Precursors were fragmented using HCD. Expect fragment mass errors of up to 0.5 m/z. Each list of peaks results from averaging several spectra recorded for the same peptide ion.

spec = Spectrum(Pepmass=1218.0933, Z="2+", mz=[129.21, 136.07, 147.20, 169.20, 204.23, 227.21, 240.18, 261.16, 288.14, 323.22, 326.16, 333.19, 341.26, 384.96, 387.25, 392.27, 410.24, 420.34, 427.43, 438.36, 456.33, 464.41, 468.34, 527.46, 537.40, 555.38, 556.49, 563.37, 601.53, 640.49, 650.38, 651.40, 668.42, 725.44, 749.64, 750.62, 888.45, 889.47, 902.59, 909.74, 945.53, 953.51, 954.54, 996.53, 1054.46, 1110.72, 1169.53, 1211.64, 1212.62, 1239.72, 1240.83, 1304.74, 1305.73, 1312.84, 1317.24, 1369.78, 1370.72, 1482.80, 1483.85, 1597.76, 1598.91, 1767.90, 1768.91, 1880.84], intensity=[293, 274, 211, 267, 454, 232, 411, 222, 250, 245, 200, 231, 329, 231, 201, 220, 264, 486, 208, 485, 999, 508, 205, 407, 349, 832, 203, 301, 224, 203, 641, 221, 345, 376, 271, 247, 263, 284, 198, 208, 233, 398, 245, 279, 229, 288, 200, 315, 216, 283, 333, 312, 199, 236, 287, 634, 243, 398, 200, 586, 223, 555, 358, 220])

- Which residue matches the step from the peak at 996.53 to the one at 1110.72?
  Here the gap is 114.19, a match for asparagine (N) with its residue mass of 114.04.

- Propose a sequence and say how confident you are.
  PAATDVIGIDLGTTNSC(+57.02)VSVMEGK
Certainty: very high
Could also be: nothing close

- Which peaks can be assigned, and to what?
  - y_1-H2O, 129.21
- y_1, 147.20
- b_2, 169.20
- y_2, 204.23
- b_3, 240.18
- b_4-H2O, 323.22
- y_3, 333.19
- b_4, 341.26
- b_5-H2O, 438.36
- b_5, 456.33
- y_4, 464.41
- b_6-H2O, 537.40
- b_6, 555.38
- b_6+i, 556.49
- y_5, 563.37
- a_7, 640.49
- y_6, 650.38
- y_6+i, 651.40
- b_7, 668.42
- b_8, 725.44
- y_7, 749.64
- b_10, 953.51
- b_10+i, 954.54
- y_9, 996.53
- y_10, 1110.72
- y_23²⁺, 1169.53
- y_11, 1211.64
- y_11+i, 1212.62
- y_12, 1312.84
- y_13, 1369.78
- y_13+i, 1370.72
- y_14, 1482.80
- y_14+i, 1483.85
- y_15, 1597.76
- y_15+i, 1598.91
- y_17, 1767.90
- y_17+i, 1768.91
- y_18, 1880.84

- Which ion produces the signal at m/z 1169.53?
  The m/z 1169.53 peak is y_23²⁺, meaning the last 23 residues (AATDVIGIDLGTTNSCVSVMEGK), charge 2+.

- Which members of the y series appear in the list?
  y1, y2, y3, y4, y5, y6, y7, y9, y10, y11, y12, y13, y14, y15, y17, y18 and y23.